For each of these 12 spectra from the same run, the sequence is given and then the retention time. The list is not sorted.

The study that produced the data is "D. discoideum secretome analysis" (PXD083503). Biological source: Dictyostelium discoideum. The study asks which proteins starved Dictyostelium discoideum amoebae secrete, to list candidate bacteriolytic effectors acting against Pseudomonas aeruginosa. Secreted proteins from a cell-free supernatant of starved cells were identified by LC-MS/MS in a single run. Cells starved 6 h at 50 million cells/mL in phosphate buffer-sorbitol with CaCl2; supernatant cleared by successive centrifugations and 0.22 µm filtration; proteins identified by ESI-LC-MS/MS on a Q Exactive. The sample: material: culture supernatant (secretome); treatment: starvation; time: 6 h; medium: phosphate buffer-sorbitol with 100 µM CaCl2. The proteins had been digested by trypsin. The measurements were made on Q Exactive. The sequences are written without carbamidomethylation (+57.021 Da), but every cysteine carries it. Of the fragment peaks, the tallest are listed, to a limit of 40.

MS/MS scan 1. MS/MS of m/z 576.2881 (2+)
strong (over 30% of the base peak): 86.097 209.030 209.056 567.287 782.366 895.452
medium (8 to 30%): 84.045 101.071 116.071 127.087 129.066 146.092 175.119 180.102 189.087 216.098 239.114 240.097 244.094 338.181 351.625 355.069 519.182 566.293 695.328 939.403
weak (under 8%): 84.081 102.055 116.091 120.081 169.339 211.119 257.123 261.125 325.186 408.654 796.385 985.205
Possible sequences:
#1 QQLSEVEYR (prob. 99%)
Explained peaks: y1 175.119, y2 338.181, y4 566.293, y5 695.328, y6 782.366, y7 895.452, b2 257.123, b2-18 239.114, b2-17 240.097, b7-18 796.385, a1 101.071, precursor-18(2+) 567.287, E-18 immonium 84.045, L/I immonium 86.097, E immonium 102.055
tR = 27.9 min

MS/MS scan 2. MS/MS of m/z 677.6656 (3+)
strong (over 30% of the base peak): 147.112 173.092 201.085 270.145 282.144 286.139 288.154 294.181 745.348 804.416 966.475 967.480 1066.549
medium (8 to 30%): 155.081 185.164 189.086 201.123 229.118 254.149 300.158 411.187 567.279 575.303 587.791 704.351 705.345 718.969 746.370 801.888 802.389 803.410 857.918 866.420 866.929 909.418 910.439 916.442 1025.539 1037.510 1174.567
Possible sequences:
#1 EAVEIWEHKNDLSADFK (prob. 99%)
Explained peaks: y1 147.112, y2 294.181, y5 567.279, y8 909.418, y9 1037.510, y10 1174.567, y10(2+) 587.791, y12(2+) 745.348, y13(2+) 801.888, y14(2+) 866.420, b2 201.085, b3 300.158, y14-17(2+) 857.918, b3-18 282.144, b4-18 411.187, a2 173.092, internal LS 201.123, internal VE 229.118, y13(2+) isotope 802.389, y14(2+) isotope 866.929
tR = 37.9 min

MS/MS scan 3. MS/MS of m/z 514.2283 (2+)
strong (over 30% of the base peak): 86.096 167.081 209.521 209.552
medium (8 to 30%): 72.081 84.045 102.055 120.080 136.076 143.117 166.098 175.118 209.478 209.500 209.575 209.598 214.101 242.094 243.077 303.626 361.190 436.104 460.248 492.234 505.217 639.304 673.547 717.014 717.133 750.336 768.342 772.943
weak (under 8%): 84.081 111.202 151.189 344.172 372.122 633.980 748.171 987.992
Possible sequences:
#1 QMEFMWR (prob. 98%)
Explained peaks: y1 175.118, y3 492.234, y4 639.304, y5 768.342, y2-17 344.172, y5-18 750.336, b2-18 242.094, b2-17 243.077, b3-17 372.122, precursor-18(2+) 505.217, E-18 immonium 84.045, E immonium 102.055, F immonium 120.080
tR = 43.9 min

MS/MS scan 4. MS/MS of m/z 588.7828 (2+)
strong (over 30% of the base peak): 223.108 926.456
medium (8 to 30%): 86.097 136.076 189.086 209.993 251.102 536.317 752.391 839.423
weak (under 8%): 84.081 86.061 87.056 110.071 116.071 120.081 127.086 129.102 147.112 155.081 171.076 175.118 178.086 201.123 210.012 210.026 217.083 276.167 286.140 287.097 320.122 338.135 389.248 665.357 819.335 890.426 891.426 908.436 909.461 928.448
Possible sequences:
#1 SYSSSEFITR (prob. 99%)
Explained peaks: y1 175.118, y2 276.167, y3 389.248, y4 536.317, y5 665.357, y6 752.391, y7 839.423, y8 926.456, b2 251.102, b3 338.135, y8-18 908.436, b3-18 320.122, a2 223.108, internal SE-28 189.086, internal SE 217.083, L/I immonium 86.097, F immonium 120.081, Y immonium 136.076
tR = 30.7 min

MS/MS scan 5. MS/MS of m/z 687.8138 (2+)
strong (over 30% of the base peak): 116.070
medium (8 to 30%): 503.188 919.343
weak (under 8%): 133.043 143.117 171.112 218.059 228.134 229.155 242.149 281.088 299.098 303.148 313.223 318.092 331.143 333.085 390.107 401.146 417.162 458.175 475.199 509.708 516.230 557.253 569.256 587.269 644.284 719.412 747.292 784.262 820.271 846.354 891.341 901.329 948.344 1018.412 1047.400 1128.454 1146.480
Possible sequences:
#1 GDCGISDDVVAGLP (prob. 99%)
Explained peaks: y1 116.070, y2 229.155, b3 333.085, b4 390.107, b5 503.188, b8 820.271, b9 919.343, b10 1018.412, b12 1146.480, b9-18 901.329, b12-18 1128.454, a5 475.199, internal GI-28 143.117, internal GI 171.112, internal CG 218.059, internal VAG 228.134, internal AGL 242.149, internal SDD 318.092, internal CGI 331.143, internal SDDV 417.162, C(cam) immonium 133.043
tR = 50.1 min

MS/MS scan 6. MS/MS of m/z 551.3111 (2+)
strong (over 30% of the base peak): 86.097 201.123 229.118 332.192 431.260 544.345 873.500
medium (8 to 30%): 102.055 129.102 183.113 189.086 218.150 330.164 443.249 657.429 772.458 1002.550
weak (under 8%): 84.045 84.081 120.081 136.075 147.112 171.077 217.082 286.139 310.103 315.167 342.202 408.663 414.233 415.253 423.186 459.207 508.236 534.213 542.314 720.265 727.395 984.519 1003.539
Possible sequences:
#1 VETDLIVNAK (prob. 99%)
Explained peaks: y1 147.112, y2 218.150, y3 332.192, y4 431.260, y5 544.345, y6 657.429, y7 772.458, y8 873.500, y9 1002.550, b2 229.118, b3 330.164, y1-18 129.102, y3-17 315.167, y4-17 414.233, a2 201.123, internal TD-28 189.086, internal TD 217.082, internal DLI 342.202, internal TDLI 443.249, internal ETDL 459.207, E-18 immonium 84.045, K-17 immonium 84.081, L/I immonium 86.097, E immonium 102.055
tR = 31.0 min

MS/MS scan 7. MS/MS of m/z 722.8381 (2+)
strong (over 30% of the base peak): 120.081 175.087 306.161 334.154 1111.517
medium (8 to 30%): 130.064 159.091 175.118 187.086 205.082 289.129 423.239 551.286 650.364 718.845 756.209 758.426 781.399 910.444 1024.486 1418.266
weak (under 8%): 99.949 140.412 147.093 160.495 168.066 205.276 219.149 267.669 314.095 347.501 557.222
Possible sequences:
#1 FWSNEMVQTFR (prob. 99%)
Explained peaks: y1 175.118, y3 423.239, y4 551.286, y5 650.364, y6 781.399, y7 910.444, y8 1024.486, y9 1111.517, b2 334.154, a2 306.161, F immonium 120.081, W immonium 159.091
tR = 45.8 min

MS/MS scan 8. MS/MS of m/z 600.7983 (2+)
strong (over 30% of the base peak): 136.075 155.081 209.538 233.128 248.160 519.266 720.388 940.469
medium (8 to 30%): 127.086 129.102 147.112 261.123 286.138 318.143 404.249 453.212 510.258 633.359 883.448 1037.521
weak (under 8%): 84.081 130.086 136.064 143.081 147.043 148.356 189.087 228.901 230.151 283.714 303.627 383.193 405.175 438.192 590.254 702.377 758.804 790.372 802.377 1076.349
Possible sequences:
#1 YPGYSTQGVTK (prob. 99%)
Explained peaks: y1 147.112, y2 248.160, y4 404.249, y6 633.359, y7 720.388, y8 883.448, y9 940.469, y10 1037.521, y10(2+) 519.266, b2 261.123, b3 318.143, y1-18 129.102, y1-17 130.086, y2-18 230.151, y7-18 702.377, y10-18(2+) 510.258, a2 233.128, internal PG-28 127.086, internal PG 155.081, internal ST 189.087, internal PGYS 405.175, K-17 immonium 84.081, Y immonium 136.075
tR = 27.0 min

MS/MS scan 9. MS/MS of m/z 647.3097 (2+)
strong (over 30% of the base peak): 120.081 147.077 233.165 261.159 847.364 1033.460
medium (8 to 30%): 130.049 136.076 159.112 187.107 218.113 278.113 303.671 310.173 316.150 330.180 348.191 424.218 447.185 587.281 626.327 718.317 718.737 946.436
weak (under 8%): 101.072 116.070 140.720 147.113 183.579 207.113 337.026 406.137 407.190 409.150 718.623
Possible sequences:
#1 IFSVEMYNYK (prob. 99%)
Explained peaks: y1 147.113, y2 310.173, y3 424.218, y4 587.281, y5 718.317, y6 847.364, y7 946.436, y8 1033.460, b2 261.159, b3 348.191, y3-17 407.190, b3-18 330.180, a2 233.165, internal SV-28 159.112, internal SV 187.107, internal YN 278.113, internal SVE 316.150, internal MYN 409.150, F immonium 120.081, Y immonium 136.076
tR = 42.9 min

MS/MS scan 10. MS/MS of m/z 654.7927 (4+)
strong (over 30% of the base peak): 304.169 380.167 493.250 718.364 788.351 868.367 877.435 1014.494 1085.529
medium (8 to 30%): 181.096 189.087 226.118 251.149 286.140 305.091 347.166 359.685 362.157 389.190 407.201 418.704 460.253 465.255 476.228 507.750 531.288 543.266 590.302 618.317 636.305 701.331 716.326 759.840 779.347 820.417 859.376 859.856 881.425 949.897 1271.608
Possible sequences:
#1 NQHLPQYCGSCWAHGTTSALGDR (prob. 99%)
Explained peaks: y3 347.166, y4 460.253, y5 531.288, y6 618.317, y8 820.417, y9 877.435, y10 1014.494, y10(2+) 507.750, y11 1085.529, y11(2+) 543.266, y12 1271.608, y12(2+) 636.305, y13(2+) 716.326, y14(2+) 759.840, y15(2+) 788.351, y16(2+) 868.367, y17(2+) 949.897, b3 380.167, b4 493.250, b5 590.302, b6 718.364, b6(2+) 359.685, b7 881.425, y15-18(2+) 779.347, y16-17(2+) 859.856, b3-18 362.157, b4-17 476.228, b6-17 701.331, a4 465.255, internal TS 189.087, internal PQ 226.118, internal HL 251.149, internal LGD 286.140, internal CGS 305.091
tR = 30.7 min

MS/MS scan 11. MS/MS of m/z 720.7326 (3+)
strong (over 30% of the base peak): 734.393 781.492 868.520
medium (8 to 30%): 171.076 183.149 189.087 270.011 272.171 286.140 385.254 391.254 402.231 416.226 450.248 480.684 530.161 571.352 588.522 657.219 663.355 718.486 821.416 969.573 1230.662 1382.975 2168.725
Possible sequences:
#1 IQHANVAPVSSSTSPISVIPR (prob. 99%)
Explained peaks: y2 272.171, y3 385.254, y5 571.352, y7 781.492, y7(2+) 391.254, y8 868.520, y9 969.573, y12 1230.662, b4 450.248, b6 663.355, b7 734.393, b8(2+) 416.226, internal ST-18 171.076, internal ST 189.087, internal TSP 286.140
tR = 36.9 min

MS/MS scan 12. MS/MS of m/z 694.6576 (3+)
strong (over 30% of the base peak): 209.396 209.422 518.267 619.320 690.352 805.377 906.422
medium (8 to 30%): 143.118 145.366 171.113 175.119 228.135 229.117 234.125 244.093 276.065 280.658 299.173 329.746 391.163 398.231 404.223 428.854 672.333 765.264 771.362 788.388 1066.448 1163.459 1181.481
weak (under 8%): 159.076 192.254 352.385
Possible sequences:
#1 VALNFDQIDCTDATNQTR (prob. 99%)
Explained peaks: y1 175.119, y3 404.223, y4 518.267, y5 619.320, y6 690.352, y7 805.377, y8 906.422, y9 1066.448, y10 1181.481, b2 171.113, b7 788.388, y6-18 672.333, y10-18 1163.459, b7-17 771.362, a2 143.118, internal LN 228.135, internal ID 229.117, internal DQ 244.093, internal DC 276.065, internal ALN 299.173, internal FDQ 391.163
tR = 42.3 min